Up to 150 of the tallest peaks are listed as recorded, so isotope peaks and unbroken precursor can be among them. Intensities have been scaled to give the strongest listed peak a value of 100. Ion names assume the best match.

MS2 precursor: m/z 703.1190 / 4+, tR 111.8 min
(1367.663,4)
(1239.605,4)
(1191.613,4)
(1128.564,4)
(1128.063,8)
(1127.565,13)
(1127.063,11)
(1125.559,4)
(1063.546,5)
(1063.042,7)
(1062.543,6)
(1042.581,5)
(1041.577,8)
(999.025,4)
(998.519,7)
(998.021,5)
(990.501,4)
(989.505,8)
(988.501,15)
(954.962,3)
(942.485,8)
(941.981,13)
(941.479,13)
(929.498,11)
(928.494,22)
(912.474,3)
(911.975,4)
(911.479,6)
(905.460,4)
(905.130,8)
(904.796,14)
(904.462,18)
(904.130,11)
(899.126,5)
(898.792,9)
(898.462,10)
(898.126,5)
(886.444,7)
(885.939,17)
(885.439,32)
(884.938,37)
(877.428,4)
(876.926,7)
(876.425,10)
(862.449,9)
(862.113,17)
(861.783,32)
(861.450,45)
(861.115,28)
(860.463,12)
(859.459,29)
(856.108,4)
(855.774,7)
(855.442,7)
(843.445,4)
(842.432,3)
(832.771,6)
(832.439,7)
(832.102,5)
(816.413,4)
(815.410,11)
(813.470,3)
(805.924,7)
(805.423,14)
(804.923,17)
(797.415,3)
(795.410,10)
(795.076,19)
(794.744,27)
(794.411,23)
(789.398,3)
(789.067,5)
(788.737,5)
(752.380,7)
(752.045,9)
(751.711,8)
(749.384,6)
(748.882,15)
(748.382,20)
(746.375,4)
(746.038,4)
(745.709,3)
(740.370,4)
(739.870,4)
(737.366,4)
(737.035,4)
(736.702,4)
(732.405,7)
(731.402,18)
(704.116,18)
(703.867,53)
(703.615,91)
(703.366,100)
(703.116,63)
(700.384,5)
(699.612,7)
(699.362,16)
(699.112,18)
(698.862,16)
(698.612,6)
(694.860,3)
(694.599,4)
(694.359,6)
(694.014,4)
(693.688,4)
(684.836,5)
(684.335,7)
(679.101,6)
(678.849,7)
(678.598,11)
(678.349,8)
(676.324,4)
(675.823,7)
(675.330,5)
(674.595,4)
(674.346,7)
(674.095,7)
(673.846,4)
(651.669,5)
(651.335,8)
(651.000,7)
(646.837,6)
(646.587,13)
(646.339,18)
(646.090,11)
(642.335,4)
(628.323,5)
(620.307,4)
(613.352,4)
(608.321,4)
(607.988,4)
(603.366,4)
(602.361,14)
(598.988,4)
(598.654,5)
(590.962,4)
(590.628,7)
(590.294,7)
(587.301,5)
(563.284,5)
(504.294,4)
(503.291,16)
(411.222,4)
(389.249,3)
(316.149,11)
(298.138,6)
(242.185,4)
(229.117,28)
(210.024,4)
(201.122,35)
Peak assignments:
- 201.122: a2
- 229.117: b2
- 242.185: int. LK
- 298.138: b3-H2O
- 316.149: b3
- 389.249: y3
- 411.222: b4-H2O
- 503.291: y4
- 504.294: y4 isotope
- 563.284: y9^2+
- 590.294: y14^3+
- 590.628: y14^3+ isotope
- 590.962: y14^3+ 2nd isotope
- 602.361: y5
- 603.366: y5 isotope
- 607.988: b15^3+
- 608.321: b15^3+ isotope
- 620.307: y10^2+
- 646.090: y21^4+
- 646.339: y21^4+ isotope
- 646.587: y21^4+ 2nd isotope
- 646.837: y21^4+ 3rd isotope
- 651.000: b16^3+
- 651.335: b16^3+ isotope
- 651.669: b16^3+ 2nd isotope
- 675.330: y11-H2O^2+
- 675.823: y11-NH3^2+
- 676.324: y11-NH3^2+ isotope
- 678.349: y22^4+
- 678.598: y22^4+ isotope
- 678.849: y22^4+ 2nd isotope
- 679.101: y22^4+ 3rd isotope
- 684.335: y11^2+
- 684.836: y11^2+ isotope
- 693.688: b17^3+
- 698.612: p-H2O^4+
- 698.862: p-NH3^4+
- 699.112: p-NH3^4+ isotope
- 699.362: p-NH3^4+ 2nd isotope
- 699.612: p-NH3^4+ 3rd isotope
- 703.116: p^4+
- 703.366: p^4+ isotope
- 703.615: p^4+ 2nd isotope
- 703.867: p^4+ 3rd isotope
- 731.402: y6
- 732.405: y6 isotope
- 736.702: b18^3+
- 737.035: b18^3+ isotope
- 737.366: b18^3+ 2nd isotope
- 739.870: y12-NH3^2+
- 740.370: y12-NH3^2+ isotope
- 748.382: y12^2+
- 748.882: y12^2+ isotope
- 749.384: y12^2+ 2nd isotope
- 751.711: y18^3+
- 752.045: y18^3+ isotope
- 752.380: y18^3+ 2nd isotope
- 794.411: y19^3+
- 794.744: y19^3+ isotope
- 795.076: y19^3+ 2nd isotope
- 795.410: y19^3+ 3rd isotope
- 804.923: y13^2+
- 805.423: y13^2+ isotope
- 805.924: y13^2+ 2nd isotope
- 815.410: b7
- 816.413: b7 isotope
- 832.102: y20^3+
- 832.439: y20^3+ isotope
- 832.771: y20^3+ 2nd isotope
- 842.432: y7-NH3
- 859.459: y7
- 860.463: y7 isotope
- 861.115: y21^3+
- 861.450: y21^3+ isotope
- 861.783: y21^3+ 2nd isotope
- 862.113: y21^3+ 3rd isotope
- 876.425: y14-NH3^2+
- 876.926: y14-NH3^2+ isotope
- 877.428: y14-NH3^2+ 2nd isotope
- 884.938: y14^2+
- 885.439: y14^2+ isotope
- 885.939: y14^2+ 2nd isotope
- 886.444: y14^2+ 3rd isotope
- 904.130: y22^3+
- 904.462: y22^3+ isotope
- 904.796: y22^3+ 2nd isotope
- 905.130: y22^3+ 3rd isotope
- 911.479: b15^2+
- 911.975: b15^2+ isotope
- 912.474: b15^2+ 2nd isotope
- 928.494: b8
- 929.498: b8 isotope
- 941.479: y15^2+
- 941.981: y15^2+ isotope
- 942.485: y15^2+ 2nd isotope
- 988.501: y8
- 989.505: y8 isotope
- 990.501: y8 2nd isotope
- 998.021: y16^2+
- 998.519: y16^2+ isotope
- 999.025: y16^2+ 2nd isotope
- 1041.577: b9
- 1042.581: b9 isotope
- 1062.543: y17^2+
- 1063.042: y17^2+ isotope
- 1063.546: y17^2+ 2nd isotope
- 1125.559: y9
- 1127.063: y18^2+
- 1127.565: y18^2+ isotope
- 1128.063: y18^2+ 2nd isotope
- 1128.564: y18^2+ 3rd isotope
- 1239.605: y10
- 1367.663: y11
Plausible peptides:
1) VESLKEELIC[Carbamidomethyl]LKQNHEQEVNTLR	about even
2) VESLKEELLC[Carbamidomethyl]LKQNHEQEVNTLR	about even
The I/L forms fit the peaks equally well.
Neutral mass: 2808.447 Da

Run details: The study's record names Homo sapiens and Mus musculus. The peptides come from proteins digested with trypsin. Mass spectrometer: Q Exactive.